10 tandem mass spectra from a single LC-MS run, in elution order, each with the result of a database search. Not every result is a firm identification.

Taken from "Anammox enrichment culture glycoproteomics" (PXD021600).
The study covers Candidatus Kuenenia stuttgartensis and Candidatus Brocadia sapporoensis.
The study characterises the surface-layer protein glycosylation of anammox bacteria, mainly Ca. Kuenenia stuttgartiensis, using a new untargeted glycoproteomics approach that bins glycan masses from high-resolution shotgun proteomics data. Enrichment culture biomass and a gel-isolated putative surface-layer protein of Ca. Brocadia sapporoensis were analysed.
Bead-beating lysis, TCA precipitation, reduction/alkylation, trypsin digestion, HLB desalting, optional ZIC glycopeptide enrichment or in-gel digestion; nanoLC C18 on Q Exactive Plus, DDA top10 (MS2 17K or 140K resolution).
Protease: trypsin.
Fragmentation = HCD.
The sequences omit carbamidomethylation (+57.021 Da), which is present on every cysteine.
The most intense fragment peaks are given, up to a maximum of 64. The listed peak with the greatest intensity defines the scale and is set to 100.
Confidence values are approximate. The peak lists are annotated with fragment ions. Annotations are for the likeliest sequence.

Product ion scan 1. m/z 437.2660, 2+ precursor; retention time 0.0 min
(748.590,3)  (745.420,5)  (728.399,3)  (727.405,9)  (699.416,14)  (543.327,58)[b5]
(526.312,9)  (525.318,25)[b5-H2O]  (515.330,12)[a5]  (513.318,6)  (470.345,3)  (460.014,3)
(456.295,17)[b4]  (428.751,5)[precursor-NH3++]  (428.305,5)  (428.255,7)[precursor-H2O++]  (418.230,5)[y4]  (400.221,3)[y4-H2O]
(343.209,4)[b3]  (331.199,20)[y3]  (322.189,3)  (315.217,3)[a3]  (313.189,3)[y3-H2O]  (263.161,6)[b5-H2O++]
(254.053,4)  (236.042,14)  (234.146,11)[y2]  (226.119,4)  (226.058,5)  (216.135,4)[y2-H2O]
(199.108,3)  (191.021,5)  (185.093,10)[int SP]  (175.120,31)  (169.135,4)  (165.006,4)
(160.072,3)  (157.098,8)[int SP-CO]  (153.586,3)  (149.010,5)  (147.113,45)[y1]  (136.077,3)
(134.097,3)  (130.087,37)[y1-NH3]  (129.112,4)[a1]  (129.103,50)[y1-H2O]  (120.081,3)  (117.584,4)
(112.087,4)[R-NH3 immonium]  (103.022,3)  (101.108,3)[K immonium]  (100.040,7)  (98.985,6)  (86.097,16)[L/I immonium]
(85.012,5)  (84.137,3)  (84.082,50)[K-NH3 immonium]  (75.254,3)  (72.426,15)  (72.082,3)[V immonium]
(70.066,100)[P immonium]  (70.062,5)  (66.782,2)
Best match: RVSISPSK [85%]
Precursor error: +10.8 ppm

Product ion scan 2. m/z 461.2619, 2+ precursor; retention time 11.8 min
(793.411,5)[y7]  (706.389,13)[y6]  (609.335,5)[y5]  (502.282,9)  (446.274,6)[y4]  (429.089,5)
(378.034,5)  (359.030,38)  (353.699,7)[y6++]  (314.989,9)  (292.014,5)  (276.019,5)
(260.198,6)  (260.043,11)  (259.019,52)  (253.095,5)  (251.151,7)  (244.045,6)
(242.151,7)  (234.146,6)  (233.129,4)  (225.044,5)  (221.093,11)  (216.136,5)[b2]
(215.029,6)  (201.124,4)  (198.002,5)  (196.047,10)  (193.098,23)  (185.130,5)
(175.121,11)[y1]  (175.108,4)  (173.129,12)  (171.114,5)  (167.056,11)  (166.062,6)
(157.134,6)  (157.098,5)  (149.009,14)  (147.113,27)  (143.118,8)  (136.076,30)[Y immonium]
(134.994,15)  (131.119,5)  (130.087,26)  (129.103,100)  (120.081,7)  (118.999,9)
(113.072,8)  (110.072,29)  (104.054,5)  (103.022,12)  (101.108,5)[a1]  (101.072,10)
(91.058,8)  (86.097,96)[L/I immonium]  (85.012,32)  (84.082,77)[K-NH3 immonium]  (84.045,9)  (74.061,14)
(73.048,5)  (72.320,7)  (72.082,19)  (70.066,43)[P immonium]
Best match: KSPYASIR [80%]

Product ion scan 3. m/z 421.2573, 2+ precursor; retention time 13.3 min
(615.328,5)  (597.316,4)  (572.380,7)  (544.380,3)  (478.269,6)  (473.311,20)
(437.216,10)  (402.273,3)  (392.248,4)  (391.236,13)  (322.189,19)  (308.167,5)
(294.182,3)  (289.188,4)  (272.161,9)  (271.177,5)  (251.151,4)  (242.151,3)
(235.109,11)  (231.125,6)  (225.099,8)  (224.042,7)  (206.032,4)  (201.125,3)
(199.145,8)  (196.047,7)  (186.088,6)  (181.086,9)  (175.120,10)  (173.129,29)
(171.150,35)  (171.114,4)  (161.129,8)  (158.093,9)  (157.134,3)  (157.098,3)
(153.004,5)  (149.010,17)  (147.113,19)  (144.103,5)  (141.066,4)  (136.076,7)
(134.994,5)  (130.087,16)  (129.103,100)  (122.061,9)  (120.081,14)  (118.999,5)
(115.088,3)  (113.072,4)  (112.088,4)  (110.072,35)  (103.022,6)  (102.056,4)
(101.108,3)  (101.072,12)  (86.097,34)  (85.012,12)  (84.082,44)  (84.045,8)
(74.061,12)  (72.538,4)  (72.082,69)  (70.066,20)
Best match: no confident match

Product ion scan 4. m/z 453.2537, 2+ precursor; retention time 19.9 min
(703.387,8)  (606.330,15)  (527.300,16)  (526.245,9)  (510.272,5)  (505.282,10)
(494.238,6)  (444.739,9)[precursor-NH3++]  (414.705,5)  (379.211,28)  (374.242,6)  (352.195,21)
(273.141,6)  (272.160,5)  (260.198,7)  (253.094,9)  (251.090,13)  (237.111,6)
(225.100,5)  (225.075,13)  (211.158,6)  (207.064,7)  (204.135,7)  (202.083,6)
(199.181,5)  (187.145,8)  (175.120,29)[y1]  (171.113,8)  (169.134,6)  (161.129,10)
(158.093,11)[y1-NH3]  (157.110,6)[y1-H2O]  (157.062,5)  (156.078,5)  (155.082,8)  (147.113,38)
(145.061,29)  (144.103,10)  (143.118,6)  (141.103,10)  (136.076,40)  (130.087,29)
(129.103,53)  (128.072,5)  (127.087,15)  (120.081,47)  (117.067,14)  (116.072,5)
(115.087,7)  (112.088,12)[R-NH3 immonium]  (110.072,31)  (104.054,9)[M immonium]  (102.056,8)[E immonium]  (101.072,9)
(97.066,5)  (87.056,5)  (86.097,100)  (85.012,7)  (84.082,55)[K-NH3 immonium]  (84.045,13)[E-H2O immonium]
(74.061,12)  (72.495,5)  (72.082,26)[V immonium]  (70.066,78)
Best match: RVKAM[+15.9949]ER [15%]; or TTADGLSIK [10%]

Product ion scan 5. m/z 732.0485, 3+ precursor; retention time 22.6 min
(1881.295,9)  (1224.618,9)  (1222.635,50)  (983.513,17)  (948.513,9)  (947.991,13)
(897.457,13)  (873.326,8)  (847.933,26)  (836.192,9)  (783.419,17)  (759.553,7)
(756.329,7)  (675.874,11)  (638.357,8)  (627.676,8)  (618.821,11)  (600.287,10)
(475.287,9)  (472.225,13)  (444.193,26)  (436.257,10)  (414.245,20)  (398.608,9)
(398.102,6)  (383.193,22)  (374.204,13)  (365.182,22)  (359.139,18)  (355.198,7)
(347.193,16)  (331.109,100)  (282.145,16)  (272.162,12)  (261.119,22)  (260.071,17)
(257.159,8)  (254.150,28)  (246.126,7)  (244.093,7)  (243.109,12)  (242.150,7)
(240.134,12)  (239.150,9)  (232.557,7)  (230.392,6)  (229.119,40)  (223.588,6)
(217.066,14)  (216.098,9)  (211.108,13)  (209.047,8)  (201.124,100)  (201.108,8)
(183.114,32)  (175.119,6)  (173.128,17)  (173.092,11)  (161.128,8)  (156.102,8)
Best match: unknown

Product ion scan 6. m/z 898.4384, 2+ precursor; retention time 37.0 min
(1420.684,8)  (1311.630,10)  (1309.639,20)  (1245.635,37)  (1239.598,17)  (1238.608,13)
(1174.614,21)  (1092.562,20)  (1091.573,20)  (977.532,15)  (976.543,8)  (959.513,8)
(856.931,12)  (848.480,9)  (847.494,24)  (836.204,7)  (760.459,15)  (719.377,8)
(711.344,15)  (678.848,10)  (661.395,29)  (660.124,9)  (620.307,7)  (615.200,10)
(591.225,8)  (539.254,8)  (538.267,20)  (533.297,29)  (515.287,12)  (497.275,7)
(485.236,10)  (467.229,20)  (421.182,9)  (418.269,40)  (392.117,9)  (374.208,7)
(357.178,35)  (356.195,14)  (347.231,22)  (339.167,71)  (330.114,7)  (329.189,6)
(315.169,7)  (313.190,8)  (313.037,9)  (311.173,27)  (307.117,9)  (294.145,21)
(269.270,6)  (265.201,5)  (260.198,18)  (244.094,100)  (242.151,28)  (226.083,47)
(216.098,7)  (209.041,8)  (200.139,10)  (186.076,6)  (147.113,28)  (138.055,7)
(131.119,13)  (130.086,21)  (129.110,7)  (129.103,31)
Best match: no peptide assigned
Part of the spectrum fits: ENLQAM[+15.9949]DESVKDASLK, 2+, precursor 897.43. Ions: 147.11: y1; 244.09: b2; 260.20: y2; 347.23: y3; 357.18: b3; 418.27: y4; 485.24: b4; 533.30: y5; 760.46: y7; 847.49: y8; 1309.64: y12

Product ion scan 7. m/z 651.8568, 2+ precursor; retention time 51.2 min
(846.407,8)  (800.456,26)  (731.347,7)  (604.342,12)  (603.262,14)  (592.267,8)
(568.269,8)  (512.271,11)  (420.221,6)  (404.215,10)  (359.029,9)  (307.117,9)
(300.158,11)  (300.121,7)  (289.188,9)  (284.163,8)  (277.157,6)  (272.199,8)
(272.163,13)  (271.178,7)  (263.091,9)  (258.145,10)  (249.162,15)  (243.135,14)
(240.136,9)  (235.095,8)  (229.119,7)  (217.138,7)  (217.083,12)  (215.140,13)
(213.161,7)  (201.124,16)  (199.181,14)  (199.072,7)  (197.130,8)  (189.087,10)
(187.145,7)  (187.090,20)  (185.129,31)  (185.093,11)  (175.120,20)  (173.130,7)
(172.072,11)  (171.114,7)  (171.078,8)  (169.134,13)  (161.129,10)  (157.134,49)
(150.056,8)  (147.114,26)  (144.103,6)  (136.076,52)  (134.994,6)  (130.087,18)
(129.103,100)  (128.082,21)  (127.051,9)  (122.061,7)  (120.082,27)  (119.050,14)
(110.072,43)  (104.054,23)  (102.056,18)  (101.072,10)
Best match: no reliable match

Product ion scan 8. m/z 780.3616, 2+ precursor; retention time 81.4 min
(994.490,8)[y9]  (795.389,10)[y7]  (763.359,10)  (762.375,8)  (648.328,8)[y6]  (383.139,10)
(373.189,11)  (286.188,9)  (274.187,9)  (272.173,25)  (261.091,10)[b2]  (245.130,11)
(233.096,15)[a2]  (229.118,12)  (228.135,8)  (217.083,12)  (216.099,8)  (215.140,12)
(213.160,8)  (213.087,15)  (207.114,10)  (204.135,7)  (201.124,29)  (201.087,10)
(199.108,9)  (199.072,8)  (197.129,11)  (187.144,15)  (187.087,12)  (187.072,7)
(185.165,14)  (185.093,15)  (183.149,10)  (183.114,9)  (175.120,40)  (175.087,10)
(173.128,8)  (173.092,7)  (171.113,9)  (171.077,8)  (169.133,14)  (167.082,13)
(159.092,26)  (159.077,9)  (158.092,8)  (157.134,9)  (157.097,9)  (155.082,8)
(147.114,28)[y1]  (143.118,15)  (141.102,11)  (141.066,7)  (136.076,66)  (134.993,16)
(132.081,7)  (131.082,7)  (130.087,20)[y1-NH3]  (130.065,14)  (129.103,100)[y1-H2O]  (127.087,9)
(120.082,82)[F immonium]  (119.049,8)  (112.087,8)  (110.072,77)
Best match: EMASFAQFGSELDK [70%]

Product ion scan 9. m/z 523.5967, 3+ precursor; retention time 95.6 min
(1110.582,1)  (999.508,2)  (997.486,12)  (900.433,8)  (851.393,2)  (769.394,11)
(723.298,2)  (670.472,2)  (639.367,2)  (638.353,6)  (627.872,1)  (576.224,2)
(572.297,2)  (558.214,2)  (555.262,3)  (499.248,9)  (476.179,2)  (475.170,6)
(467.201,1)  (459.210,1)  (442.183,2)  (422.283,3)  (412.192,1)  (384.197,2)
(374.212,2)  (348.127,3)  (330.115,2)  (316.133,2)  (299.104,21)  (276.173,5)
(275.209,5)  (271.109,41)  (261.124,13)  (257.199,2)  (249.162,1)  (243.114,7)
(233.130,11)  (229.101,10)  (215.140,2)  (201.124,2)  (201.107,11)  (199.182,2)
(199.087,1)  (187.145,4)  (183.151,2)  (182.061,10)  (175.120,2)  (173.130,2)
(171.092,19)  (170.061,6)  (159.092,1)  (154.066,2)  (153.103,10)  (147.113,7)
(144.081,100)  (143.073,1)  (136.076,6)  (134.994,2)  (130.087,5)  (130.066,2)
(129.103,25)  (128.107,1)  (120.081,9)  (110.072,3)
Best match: unidentified

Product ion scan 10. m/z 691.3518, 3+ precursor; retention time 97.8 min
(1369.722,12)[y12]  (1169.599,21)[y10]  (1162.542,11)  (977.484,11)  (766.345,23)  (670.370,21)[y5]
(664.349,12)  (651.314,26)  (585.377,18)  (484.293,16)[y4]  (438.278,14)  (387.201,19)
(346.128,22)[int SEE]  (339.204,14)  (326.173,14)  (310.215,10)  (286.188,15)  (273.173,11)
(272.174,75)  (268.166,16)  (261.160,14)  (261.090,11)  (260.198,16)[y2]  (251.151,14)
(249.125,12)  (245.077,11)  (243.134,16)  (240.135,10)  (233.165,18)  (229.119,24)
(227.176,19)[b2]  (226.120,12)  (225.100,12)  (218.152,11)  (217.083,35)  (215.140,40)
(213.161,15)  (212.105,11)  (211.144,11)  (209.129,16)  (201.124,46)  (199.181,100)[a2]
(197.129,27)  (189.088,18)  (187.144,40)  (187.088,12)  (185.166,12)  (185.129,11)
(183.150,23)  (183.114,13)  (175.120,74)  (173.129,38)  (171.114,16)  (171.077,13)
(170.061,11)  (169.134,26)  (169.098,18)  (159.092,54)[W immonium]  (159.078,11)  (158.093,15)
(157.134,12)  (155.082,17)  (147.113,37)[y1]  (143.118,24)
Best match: LISEEMSIDEAALWSHIK [85%]
Precursor error: +1.9 ppm
Protein's organism: Kuenenia stuttgartiensis